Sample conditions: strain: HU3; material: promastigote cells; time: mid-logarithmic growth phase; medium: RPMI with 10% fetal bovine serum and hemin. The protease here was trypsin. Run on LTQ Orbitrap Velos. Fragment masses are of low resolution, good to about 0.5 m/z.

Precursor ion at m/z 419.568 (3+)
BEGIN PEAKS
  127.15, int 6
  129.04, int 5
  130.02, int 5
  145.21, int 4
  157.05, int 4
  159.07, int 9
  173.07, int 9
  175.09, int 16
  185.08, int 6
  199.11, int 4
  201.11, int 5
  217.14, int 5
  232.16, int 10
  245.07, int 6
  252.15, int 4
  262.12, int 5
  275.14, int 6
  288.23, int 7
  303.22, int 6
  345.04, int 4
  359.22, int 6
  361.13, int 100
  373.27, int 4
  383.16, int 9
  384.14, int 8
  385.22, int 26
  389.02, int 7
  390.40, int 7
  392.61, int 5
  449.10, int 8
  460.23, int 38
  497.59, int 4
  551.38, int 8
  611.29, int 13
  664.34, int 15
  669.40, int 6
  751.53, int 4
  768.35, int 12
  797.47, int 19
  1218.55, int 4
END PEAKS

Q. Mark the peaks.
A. y1 +R = 175.09, y2 +G = 232.16, y3 +E = 361.13, y4 +V = 460.23, b6 = 611.29, b7 +W = 797.47, immonium W = 159.07

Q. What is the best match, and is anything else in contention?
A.
* KPSALNWVEGR [99%]

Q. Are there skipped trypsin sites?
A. No site was missed.